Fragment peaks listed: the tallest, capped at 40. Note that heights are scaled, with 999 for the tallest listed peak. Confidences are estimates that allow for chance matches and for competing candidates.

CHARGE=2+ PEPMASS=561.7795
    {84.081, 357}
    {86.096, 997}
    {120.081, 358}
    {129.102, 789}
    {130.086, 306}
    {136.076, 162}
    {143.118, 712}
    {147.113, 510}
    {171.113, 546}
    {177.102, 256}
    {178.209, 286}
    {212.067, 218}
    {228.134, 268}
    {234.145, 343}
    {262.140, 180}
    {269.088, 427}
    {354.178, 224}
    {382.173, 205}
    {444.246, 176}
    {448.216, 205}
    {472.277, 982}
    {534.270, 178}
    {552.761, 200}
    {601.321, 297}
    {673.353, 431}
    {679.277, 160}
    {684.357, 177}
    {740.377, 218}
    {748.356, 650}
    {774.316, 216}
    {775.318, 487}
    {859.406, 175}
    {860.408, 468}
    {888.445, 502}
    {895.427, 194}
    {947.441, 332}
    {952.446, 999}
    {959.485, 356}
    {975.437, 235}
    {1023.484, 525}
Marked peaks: y1 +K at 147.113, y2 +D at 262.140, y4 +PL at 472.277, y5 +E at 601.321, y7 +FM(+15.99) at 895.427, y7²⁺ at 448.216, y8 +G at 952.446, y9 +A at 1023.484, b2 +VA at 171.113, b3 +G at 228.134, y1-H2O at 129.102, y1-NH3 at 130.086, y6-CH4SO at 684.357, y8-CH4SO at 888.445, y9-CH4SO at 959.485, a2 at 143.118, K-NH3 immonium at 84.081, L/I immonium at 86.096, F immonium at 120.081
Top hit: VAGFM(+15.99)EPLDK
Est. probability: 99%
Modifications: oxidation on M5; Chemical formula: C50H79N11O16S; Theoretical neutral mass: 1121.5427 Da; Explained intensity: 60%; Residues whose order the peaks leave open: F4-M5, P7-L8

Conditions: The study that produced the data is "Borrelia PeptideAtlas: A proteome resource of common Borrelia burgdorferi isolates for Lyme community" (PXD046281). The sample material stems from Borreliella burgdorferi. Experimental condition: run type: fraction series; strain: B31-5A4; extract: total proteome, high pH reversed-phase fractionation; fraction: fraction 13.